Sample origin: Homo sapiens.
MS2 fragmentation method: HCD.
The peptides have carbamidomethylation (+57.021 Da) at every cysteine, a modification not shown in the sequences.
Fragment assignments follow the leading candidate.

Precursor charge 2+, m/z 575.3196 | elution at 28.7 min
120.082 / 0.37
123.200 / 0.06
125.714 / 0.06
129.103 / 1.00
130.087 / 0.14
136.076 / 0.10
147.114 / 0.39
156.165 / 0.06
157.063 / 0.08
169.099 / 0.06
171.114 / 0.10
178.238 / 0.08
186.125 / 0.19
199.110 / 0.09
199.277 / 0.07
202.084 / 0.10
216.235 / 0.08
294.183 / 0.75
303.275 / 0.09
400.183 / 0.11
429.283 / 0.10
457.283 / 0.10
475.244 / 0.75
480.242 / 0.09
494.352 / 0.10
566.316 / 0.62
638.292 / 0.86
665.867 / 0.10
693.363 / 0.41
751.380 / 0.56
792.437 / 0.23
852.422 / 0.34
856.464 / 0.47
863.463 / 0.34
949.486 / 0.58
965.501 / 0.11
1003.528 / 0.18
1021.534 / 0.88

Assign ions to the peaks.
y1 +K (147.114) | y2 +F (294.183) | y4 +GE (480.242) | y6 +VN (693.363) | y7 +V (792.437) | y8 +A (863.463) | y10 +GT (1021.534) | b2 +KG (186.125) | b5 +TAV (457.283) | b9 (856.464) | b10 +F (1003.528) | y1-H2O (129.103) | y1-NH3 (130.087) | b2-NH3 (169.099) | a5 (429.283) | parent-H2O++ (566.316) | internal AV (171.114) | internal VNGE (400.183) | imm(F) (120.082)

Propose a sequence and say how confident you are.
KGTAVVNGEFK
Est. probability: 0.99

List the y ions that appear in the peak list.
y1, y2, y4, y6, y7, y8 and y10.

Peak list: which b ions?
b2, b5, b9 and b10.

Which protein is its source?
Thioredoxin-dependent peroxide reductase, mitochondrial (PRDX3, P30048), residues 73 to 83.